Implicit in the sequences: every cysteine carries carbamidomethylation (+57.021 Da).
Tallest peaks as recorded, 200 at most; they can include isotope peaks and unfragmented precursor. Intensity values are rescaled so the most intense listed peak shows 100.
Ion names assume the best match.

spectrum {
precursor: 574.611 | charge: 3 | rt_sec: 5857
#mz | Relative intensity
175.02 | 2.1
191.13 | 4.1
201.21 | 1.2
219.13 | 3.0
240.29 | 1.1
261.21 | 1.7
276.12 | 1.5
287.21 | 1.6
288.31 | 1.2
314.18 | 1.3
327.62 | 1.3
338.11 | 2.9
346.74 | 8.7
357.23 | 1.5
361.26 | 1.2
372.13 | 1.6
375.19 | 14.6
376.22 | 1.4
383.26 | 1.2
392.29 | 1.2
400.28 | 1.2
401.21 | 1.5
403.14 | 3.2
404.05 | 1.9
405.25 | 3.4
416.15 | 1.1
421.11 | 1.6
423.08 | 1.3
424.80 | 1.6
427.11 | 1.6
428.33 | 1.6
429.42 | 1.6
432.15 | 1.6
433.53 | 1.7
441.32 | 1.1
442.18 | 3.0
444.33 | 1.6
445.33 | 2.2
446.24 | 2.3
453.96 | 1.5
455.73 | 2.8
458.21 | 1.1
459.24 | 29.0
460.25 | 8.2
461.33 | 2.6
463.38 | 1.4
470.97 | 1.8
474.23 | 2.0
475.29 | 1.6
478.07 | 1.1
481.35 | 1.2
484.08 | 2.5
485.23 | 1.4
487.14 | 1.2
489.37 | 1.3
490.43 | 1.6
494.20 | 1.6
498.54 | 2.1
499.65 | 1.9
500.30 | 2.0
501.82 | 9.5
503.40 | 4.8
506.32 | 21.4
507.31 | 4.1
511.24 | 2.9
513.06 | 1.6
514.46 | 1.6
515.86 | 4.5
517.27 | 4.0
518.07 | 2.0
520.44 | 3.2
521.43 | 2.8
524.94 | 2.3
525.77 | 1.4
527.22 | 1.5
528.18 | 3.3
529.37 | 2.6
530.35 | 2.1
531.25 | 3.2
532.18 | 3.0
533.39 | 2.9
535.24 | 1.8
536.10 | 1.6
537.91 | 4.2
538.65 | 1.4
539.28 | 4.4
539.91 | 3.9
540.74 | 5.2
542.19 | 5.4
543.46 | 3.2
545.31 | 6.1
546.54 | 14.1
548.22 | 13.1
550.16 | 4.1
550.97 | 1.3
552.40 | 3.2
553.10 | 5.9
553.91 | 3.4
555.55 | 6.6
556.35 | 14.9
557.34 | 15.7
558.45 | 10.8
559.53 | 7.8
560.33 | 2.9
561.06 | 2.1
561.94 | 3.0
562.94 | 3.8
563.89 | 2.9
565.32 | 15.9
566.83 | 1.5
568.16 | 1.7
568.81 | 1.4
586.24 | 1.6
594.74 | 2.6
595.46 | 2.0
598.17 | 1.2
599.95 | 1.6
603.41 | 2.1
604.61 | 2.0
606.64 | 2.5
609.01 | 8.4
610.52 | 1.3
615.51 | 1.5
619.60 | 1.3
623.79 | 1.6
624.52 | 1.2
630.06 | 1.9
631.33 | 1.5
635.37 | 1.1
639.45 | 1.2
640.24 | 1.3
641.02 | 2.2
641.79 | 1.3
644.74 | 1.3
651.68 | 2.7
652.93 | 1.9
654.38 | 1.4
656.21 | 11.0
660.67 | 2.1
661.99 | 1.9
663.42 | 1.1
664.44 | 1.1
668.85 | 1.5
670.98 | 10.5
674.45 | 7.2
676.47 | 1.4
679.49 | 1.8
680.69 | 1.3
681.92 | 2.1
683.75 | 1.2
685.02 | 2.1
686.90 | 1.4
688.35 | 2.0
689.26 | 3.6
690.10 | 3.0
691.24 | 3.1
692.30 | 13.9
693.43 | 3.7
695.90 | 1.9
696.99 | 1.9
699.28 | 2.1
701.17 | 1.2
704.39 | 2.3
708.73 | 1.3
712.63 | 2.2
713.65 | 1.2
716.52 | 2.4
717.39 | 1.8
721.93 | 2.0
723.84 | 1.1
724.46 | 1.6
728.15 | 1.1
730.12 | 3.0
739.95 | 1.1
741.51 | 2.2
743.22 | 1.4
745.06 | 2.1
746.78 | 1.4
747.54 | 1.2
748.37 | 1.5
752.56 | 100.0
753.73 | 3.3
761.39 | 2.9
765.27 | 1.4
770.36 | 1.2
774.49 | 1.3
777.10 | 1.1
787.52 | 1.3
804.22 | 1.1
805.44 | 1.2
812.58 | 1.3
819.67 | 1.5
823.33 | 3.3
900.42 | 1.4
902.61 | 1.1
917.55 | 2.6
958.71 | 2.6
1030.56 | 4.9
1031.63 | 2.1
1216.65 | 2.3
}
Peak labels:
ion	m/z
y1	175.02
a2	191.13
b2	219.13
y5++	346.74
y3	375.19
y3 13C	376.22
b7++	459.24
y4	506.32
y4 13C	507.31
b4	511.24
b9++	609.01
y10++	670.98
y5	692.30
y5 13C	693.43
y11++	752.56
b8	1030.56
b8 13C	1031.63
b9	1216.65
Best candidate: SMYEKMFLWMVTR
Conf.: 75%
Alternatives: AM[+15.9949]YEKMFLWMVTR (confidence 15%)
Neutral mass: 1720.811 Da

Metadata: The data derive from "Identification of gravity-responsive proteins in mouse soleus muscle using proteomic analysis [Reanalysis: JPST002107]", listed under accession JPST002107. The sample under study is from Mus musculus. The proteins were cleaved with trypsin. MS2 spectra: CID, acquired on LTQ Orbitrap Elite. Fragment m/z values are accurate only to about 0.5.